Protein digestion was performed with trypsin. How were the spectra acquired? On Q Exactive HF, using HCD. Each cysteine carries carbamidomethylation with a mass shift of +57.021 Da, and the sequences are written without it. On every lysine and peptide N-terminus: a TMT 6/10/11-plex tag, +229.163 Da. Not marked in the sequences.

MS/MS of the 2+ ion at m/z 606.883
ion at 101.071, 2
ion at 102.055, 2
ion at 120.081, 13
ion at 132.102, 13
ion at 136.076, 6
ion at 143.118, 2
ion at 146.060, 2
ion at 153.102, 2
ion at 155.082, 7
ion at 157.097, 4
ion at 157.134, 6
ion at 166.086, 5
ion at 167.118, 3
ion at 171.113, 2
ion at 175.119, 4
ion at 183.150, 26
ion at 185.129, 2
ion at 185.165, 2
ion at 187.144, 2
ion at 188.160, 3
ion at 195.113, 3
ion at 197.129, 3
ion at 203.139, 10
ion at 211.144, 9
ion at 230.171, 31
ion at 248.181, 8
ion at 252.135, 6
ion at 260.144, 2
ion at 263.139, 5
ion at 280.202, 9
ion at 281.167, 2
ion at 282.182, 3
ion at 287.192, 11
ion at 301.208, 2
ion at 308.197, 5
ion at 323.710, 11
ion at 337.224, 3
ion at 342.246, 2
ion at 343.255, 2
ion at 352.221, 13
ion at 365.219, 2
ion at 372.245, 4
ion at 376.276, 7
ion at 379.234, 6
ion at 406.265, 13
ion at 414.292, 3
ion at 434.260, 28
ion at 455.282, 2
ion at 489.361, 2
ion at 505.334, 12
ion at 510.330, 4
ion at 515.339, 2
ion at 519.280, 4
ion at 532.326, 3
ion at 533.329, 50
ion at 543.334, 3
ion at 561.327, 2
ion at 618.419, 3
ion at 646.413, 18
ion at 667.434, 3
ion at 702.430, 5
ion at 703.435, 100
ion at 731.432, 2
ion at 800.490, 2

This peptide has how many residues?
Residue count: 10.

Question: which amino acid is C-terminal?
That is leucine or isoleucine (L/I).

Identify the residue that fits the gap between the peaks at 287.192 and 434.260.
The peaks are 147.068 apart, matching phenylalanine (F) with residue mass 147.068.

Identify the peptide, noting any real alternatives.
GFVLGPPIAL [0.99]

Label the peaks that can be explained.
132.102 [y1], 203.139 [y2], 510.330 [y5], 287.192 [b1], 434.260 [b2], 533.329 [b3], 646.413 [b4], 703.435 [b5], 800.490 [b6], 185.129 [y2-H2O], 406.265 [a2], 505.334 [a3], 618.419 [a4], 143.118 [internal-LG-CO], 155.082 [internal-GP], 167.118 [internal-PP-CO], 171.113 [internal-LG], 183.150 [internal-PI-CO], 195.113 [internal-PP], 211.144 [internal-PI], 252.135 [internal-GPP], 282.182 [internal-PIA], 308.197 [internal-PPI], 365.219 [internal-LGPP], 379.234 [internal-PPIA], 120.081 [imm. F], 230.171 [cleaved tag]

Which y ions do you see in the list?
y1, y2 and y5.

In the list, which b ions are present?
b1, b2, b3, b4, b5 and b6.